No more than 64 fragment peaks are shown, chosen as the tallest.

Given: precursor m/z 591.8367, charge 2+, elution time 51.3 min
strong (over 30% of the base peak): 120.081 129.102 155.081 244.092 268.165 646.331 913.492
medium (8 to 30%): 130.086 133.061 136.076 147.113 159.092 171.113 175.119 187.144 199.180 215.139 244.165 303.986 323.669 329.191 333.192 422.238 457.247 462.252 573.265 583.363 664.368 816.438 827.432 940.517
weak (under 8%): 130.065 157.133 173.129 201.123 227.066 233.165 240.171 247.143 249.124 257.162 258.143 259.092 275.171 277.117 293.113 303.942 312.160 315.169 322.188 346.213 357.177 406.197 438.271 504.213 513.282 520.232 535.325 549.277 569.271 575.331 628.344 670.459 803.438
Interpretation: LGVPGLPGYPGR (confidence 0.99)
Modified residues: none; Elemental formula: C55H87N15O14; Error: +2.7 ppm; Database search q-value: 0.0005; Neutral mass: 1181.659 Da; Residues the ladder does not order: L1-G2, G5-L6, G8-Y9, P10-G11
Peak assignments: 646.331: y_6 | 913.492: y_9 | 268.165: internal PGL | 175.119: y_1 | 457.247: y_9++ | 136.076: Y immonium | 323.669: y_6++ | 422.238: internal PGLPG | 816.438: y_8 | 171.113: b_2 | 329.191: y_3 | 549.277: y_5

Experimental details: Sample origin: Homo sapiens. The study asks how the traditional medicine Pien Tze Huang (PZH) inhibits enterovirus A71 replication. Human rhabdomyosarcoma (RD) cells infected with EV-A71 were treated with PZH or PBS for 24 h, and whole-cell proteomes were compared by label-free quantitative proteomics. Sample conditions: run type: blank. Peptides were produced with trypsin as the protease. The spectra come from Q Exactive HF, and fragmentation was by HCD.